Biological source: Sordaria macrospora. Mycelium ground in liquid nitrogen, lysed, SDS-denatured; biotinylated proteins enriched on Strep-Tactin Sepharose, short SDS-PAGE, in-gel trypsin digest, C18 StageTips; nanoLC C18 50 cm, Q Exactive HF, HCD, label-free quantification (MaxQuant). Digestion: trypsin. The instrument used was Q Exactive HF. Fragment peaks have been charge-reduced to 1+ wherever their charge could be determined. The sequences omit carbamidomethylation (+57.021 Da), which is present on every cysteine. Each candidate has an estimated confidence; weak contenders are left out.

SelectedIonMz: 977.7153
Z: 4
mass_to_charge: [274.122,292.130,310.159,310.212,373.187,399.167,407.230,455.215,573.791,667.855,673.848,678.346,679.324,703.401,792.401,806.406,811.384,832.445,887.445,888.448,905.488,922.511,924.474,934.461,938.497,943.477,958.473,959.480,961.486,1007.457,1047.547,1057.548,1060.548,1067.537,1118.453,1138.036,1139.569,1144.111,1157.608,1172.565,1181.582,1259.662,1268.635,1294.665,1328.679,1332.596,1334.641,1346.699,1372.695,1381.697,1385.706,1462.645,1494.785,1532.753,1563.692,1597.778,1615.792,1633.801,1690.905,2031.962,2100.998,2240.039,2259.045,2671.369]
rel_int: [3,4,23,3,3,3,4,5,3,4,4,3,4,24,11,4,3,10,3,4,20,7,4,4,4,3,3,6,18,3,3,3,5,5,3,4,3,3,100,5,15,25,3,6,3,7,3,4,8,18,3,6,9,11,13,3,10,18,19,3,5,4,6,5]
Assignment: GQQLHDILK(bio)SGETPDWSASMQSQPVEEPTSALSK (40%)
Peak identities: y11 (1157.61) | b9 (1259.66) | y7 (703.40) | b8 (905.49) | y9 (961.49) | b13 (1633.80) | b7 (792.40) | b12 (1532.75) | y8 (832.45) | b13-H2O (1615.79) | y13 (1372.70) | b19-H2O (2259.05) | PVEE internal (455.22) | b17-H2O (2101.00) | y10 (1060.55) | b10 (1346.70) | y21^2+ (1138.04) | b10^2+ (673.85) | b6 (679.32) | b8-NH3 (888.45) | WS internal (274.12) | y13-NH3^2+ (678.35) | y12-NH3 (1268.64) | b16 (2031.96) | PDW internal (399.17) | b11-H2O (1385.71) | y9-H2O (943.48) | b10-H2O (1328.68)